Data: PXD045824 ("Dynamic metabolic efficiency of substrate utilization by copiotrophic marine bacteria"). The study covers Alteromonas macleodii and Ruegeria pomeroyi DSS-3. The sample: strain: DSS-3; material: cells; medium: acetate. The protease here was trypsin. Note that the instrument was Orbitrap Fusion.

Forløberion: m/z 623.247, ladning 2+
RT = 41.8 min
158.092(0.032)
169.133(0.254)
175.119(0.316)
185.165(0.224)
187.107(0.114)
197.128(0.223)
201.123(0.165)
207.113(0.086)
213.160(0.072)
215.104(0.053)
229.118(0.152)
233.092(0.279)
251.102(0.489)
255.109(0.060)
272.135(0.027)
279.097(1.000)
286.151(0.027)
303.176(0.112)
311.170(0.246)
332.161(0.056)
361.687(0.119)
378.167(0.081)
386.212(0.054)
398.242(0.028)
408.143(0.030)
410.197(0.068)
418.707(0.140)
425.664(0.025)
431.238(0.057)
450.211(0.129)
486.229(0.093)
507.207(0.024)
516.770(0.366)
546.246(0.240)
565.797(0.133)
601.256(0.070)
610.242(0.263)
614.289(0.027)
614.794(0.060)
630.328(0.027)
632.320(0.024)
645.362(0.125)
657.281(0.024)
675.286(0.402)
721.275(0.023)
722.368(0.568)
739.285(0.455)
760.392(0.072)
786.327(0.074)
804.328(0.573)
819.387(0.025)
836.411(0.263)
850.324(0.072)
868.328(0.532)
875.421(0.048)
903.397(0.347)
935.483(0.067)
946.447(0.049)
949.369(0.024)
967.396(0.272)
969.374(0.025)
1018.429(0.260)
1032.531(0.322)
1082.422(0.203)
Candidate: YDVEEC(+57.02)M(+15.99)QR - 0.99
PTMs: carbamidomethylation on C6 and oxidation on M7
Elemental formula: C49H76N14O20S2
Intensity explained: 55%
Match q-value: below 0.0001
Species: Ruegeria pomeroyi
Stretches of unproven order: none
Ions assigned: y1 (175.119), y2 (303.176), y3 (450.211), y4 (610.242), y5 (739.285), y6 (868.328), y7 (967.396), y8 (1082.422), b2 (279.097), b3 (378.167), b4 (507.207), y1-NH3 (158.092), y2-NH3 (286.151), y3-CH4SO (386.212), y4-CH4SO (546.246), y5-CH4SO (675.286), y5-H2O (721.275), y6-CH4SO (804.328), y6-H2O (850.324), y6-H2O^2 (425.664), y7-CH4SO (903.397), y8-CH4SO (1018.429), a2 (251.102)
Probable second peptide in the scan: VIPVNPGHAGQR, 2+, precursor 622.85. Ions: b2 (213.160), y4 (431.238), y7 (722.368), y8 (836.411), y9 (935.483), y10 (1032.531)